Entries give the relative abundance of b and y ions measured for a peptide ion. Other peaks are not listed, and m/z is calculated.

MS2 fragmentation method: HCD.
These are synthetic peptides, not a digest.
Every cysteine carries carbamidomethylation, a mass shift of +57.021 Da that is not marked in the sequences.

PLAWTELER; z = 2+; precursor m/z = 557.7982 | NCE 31
175.119 -> I=10 (y1)
211.144 -> I=48 (b2)
282.181 -> I=33 (b3)
304.162 -> I=2 (y2)
468.261 -> I=4 (b4)
546.288 -> I=8 (y4)
647.336 -> I=31 (y5)
833.415 -> I=40 (y6)
904.452 -> I=100 (y7)
1017.536 -> I=24 (y8)

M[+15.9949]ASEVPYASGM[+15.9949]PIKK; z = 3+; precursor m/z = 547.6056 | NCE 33
147.113 -> I=13 (y1)
219.080 -> I=37 (b2)
275.208 -> I=16 (y2)
306.112 -> I=7 (b3)
316.694 -> I=2 (y5²⁺)
345.204 -> I=3 (y6²⁺)
388.292 -> I=1 (y3)
388.720 -> I=15 (y7²⁺)
424.239 -> I=9 (y8²⁺)
435.154 -> I=20 (b4)
485.345 -> I=42 (y4)
505.771 -> I=5 (y9²⁺)
534.223 -> I=57 (b5)
554.297 -> I=100 (y10²⁺)
603.831 -> I=10 (y11²⁺)
631.276 -> I=22 (b6)
632.380 -> I=4 (y5)
689.401 -> I=24 (y6)
711.869 -> I=5 (y13²⁺)
747.387 -> I=2 (y14²⁺)
776.433 -> I=59 (y7)
794.339 -> I=7 (b7)
847.471 -> I=59 (y8)
865.376 -> I=2 (b8)
1010.534 -> I=19 (y9)
1107.587 -> I=24 (y10)

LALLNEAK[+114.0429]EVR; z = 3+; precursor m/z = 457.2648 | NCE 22
175.119 -> I=4 (y1)
185.128 -> I=30 (b2)
274.187 -> I=5 (y2)
298.213 -> I=6 (b3)
323.188 -> I=3 (y4²⁺)
358.706 -> I=3 (y5²⁺)
403.230 -> I=8 (y3)
411.297 -> I=1 (b4)
423.227 -> I=2 (y6²⁺)
480.249 -> I=16 (y7²⁺)
525.340 -> I=1 (b5)
536.791 -> I=29 (y8²⁺)
593.333 -> I=100 (y9²⁺)
628.852 -> I=51 (y10²⁺)
645.368 -> I=9 (y4)
654.382 -> I=3 (b6)
716.405 -> I=7 (y5)
845.448 -> I=4 (y6)
959.490 -> I=10 (y7)
1072.575 -> I=1 (y8)

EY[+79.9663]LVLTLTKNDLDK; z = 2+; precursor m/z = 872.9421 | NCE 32
147.113 -> I=13 (y1)
262.140 -> I=22 (y2)
373.080 -> I=52 (b2)
375.224 -> I=14 (y3)
486.164 -> I=87 (b3)
490.251 -> I=5 (y4)
524.288 -> I=6 (y9²⁺)
580.830 -> I=9 (y10²⁺)
585.232 -> I=49 (b4)
604.294 -> I=25 (y5)
630.364 -> I=7 (y11²⁺)
685.834 -> I=2 (b11²⁺)
686.906 -> I=11 (y12²⁺)
698.316 -> I=9 (b5)
732.389 -> I=21 (y6)
799.364 -> I=5 (b6)
833.436 -> I=57 (y7)
946.520 -> I=48 (y8)
1047.568 -> I=100 (y9)
1160.652 -> I=87 (y10)
1259.721 -> I=29 (y11)
1370.660 -> I=4 (b11)
1372.805 -> I=9 (y12)

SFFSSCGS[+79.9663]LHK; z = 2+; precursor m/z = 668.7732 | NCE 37
147.113 -> I=21 (y1)
235.108 -> I=100 (b2)
284.172 -> I=43 (y2)
311.141 -> I=5 (y5²⁺)
382.176 -> I=6 (b3)
397.256 -> I=7 (y3)
469.208 -> I=5 (b4)
781.306 -> I=4 (y6)
868.338 -> I=9 (y7)
955.370 -> I=9 (y8)

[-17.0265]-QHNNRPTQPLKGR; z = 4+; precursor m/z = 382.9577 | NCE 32
175.119 -> I=18 (y1)
180.621 -> I=2 (y3²⁺)
232.140 -> I=41 (y2)
249.098 -> I=35 (b2)
285.690 -> I=16 (y5²⁺)
317.146 -> I=19 (b5²⁺)
360.235 -> I=100 (y3)
363.141 -> I=10 (b3)
365.673 -> I=5 (b6²⁺)
389.563 -> I=3 (y10³⁺)
400.243 -> I=1 (y7²⁺)
416.196 -> I=30 (b7²⁺)
427.578 -> I=5 (y11³⁺)
448.769 -> I=4 (y8²⁺)
473.319 -> I=24 (y4)
477.184 -> I=3 (b4)
480.226 -> I=41 (b8²⁺)
570.372 -> I=35 (y5)
583.841 -> I=2 (y10²⁺)
633.285 -> I=11 (b5)
698.431 -> I=2 (y6)
799.478 -> I=2 (y7)
831.386 -> I=7 (b7)
959.444 -> I=4 (b8)

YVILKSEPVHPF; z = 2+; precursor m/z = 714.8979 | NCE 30
166.086 -> I=12 (y1)
263.139 -> I=100 (y2)
376.223 -> I=24 (b3)
400.198 -> I=7 (y3)
470.748 -> I=4 (y8²⁺)
489.307 -> I=3 (b4)
527.290 -> I=4 (y9²⁺)
583.832 -> I=18 (y10²⁺)
596.319 -> I=10 (y5)
704.434 -> I=2 (b6)
725.362 -> I=2 (y6)
812.394 -> I=17 (y7)
833.477 -> I=5 (b7)
940.489 -> I=17 (y8)
1029.598 -> I=8 (b9)
1053.573 -> I=12 (y9)
1166.657 -> I=24 (y10)

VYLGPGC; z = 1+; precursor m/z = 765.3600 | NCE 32
179.048 -> I=19 (y1)
236.070 -> I=18 (y2)
263.139 -> I=15 (b2)
333.123 -> I=100 (y3)
376.223 -> I=2 (b3)
390.144 -> I=66 (y4)
433.245 -> I=2 (b4)
503.228 -> I=16 (y5)
666.292 -> I=2 (y6)

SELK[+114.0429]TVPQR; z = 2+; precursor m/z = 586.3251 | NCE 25
175.119 -> I=8 (y1)
217.082 -> I=23 (b2)
303.178 -> I=3 (y2)
330.166 -> I=9 (b3)
400.230 -> I=100 (y3)
421.746 -> I=20 (y6²⁺)
478.288 -> I=66 (y7²⁺)
499.299 -> I=23 (y4)
542.809 -> I=2 (y8²⁺)
572.304 -> I=25 (b4)
600.346 -> I=79 (y5)
673.352 -> I=11 (b5)
772.420 -> I=31 (b6)
842.484 -> I=26 (y6)
869.473 -> I=1 (b7)
955.568 -> I=16 (y7)
997.531 -> I=3 (b8)

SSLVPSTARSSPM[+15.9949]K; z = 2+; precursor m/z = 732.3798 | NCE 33
147.113 -> I=3 (y1)
175.071 -> I=4 (b2)
288.155 -> I=55 (b3)
387.224 -> I=9 (b4)
391.201 -> I=4 (y3)
539.271 -> I=48 (y10²⁺)
588.806 -> I=7 (y11²⁺)
792.403 -> I=1 (y7)
893.451 -> I=2 (y8)
980.483 -> I=5 (y9)
1073.559 -> I=3 (b11)
1077.536 -> I=100 (y10)
1176.604 -> I=5 (y11)

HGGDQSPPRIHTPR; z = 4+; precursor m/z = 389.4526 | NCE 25
175.119 -> I=2 (y1)
195.088 -> I=3 (b2)
248.101 -> I=3 (b5²⁺)
252.109 -> I=2 (b3)
272.172 -> I=5 (y2)
291.617 -> I=1 (b6²⁺)
325.195 -> I=10 (y8³⁺)
367.136 -> I=15 (b4)
373.219 -> I=3 (y3)
394.864 -> I=1 (b11³⁺)
438.762 -> I=43 (y7²⁺)
466.720 -> I=2 (b9²⁺)
487.288 -> I=100 (y8²⁺)
495.195 -> I=26 (b5)
523.262 -> I=2 (b10²⁺)
530.804 -> I=22 (y9²⁺)
582.227 -> I=6 (b6)
591.792 -> I=1 (b11²⁺)
623.362 -> I=1 (y5)